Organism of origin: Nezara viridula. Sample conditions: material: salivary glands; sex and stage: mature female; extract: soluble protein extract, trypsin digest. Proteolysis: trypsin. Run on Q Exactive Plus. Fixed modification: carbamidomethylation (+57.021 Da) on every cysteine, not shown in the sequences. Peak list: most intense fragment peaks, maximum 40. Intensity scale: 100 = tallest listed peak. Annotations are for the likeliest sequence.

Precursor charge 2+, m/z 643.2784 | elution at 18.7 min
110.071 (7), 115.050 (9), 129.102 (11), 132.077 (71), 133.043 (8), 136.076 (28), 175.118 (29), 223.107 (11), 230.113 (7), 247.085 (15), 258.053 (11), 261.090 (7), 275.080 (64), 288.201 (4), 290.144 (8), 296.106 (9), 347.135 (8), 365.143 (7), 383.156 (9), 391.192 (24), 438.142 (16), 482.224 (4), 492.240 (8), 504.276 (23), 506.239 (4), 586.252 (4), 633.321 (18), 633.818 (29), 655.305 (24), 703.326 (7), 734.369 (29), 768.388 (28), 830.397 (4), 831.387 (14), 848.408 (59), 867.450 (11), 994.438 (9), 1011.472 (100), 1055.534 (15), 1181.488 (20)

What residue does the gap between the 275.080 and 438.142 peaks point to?
Between the peaks lies a gap of 163.062, matching tyrosine (Y), for which the residue mass is 163.063.

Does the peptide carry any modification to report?
No, none.

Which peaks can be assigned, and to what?
y1 +R	175.12
y2 +D	290.14
y3 +T	391.19
y4 +L	504.28
y5 +E	633.32
y6 +T	734.37
y7 +N	848.41
y8 +Y	1011.47
y8(2+)	506.24
y9(2+) +C	586.25
b2 +NC	275.08
b3 +Y	438.14
y7-H2O	830.40
y7-NH3	831.39
y8-NH3	994.44
b2-NH3	258.05
a2	247.09
Imm-C(cam)	133.04
Imm-Y	136.08

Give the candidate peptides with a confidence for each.
  NCYNTELTDR, 99%

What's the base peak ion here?
Identity of m/z 1011.472: y8 - the last 8 residues (YNTELTDR), charge 1+.

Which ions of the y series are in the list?
y1, y2, y3, y4, y5, y6, y7, y8 and y9.

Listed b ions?
b2 and b3.

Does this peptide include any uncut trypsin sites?
There are none.